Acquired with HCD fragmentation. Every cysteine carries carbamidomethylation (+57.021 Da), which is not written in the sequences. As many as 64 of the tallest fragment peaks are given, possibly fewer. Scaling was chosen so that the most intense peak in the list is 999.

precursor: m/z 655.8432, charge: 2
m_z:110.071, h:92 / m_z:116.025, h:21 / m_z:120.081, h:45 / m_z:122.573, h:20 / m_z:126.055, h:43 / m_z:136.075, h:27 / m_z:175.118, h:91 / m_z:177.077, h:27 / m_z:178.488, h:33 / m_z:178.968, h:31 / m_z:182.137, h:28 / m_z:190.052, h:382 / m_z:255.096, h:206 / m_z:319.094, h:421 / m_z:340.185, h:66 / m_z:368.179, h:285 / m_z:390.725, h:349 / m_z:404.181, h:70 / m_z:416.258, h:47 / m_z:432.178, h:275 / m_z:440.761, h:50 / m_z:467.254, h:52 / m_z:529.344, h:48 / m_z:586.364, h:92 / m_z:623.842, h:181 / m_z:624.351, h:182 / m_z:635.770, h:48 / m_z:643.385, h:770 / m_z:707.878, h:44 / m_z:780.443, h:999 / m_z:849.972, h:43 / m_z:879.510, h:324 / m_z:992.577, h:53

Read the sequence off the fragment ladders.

The precursor has m/z 655.8432 and charge 2+, which gives a neutral mass of 1309.672 Da.

The y series is read from the C-terminus and starts from water plus a proton (19.018):
y1 175.118: +156.100 = R
y3 416.258: +241.140 = a gap that could be L/I + Q
y4 529.344: +113.086 = L/I
y5 586.364: +57.020 = G
y6 643.385: +57.021 = G
y7 780.443: +137.058 = H
y8 879.510: +99.067 = V
From the last y ion to the whole peptide (MH+): 431.17 = an open gap

From the N-terminus, the b series, with one proton (1.007) as its origin:
b1 190.052: +189.045 = M(+15.99) with the terminal +42.01
b2 319.094: +129.042 = E
b3 432.178: +113.084 = L/I

Sequence with mass gaps: [+42.0106]-M[+15.9949]ELVHGGL[241.140]R. Each L may be isoleucine.

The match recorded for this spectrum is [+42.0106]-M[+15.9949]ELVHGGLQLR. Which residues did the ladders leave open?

- QL: calculated 241.143, observed 241.140
Calculated mass 1309.681 Da; observed 1309.672 Da.

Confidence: 0.99
Peak labels:
  175.118 y1
  416.258 y3
  529.344 y4
  586.364 y5
  643.385 y6
  780.443 y7
  390.725 y7 2+
  879.510 y8
  190.052 b1
  319.094 b2
  432.178 b3
  255.096 b2-CH4SO
  368.179 b3-CH4SO
  404.181 a3
  623.842 precursor-CH4SO 2+
  110.071 immonium H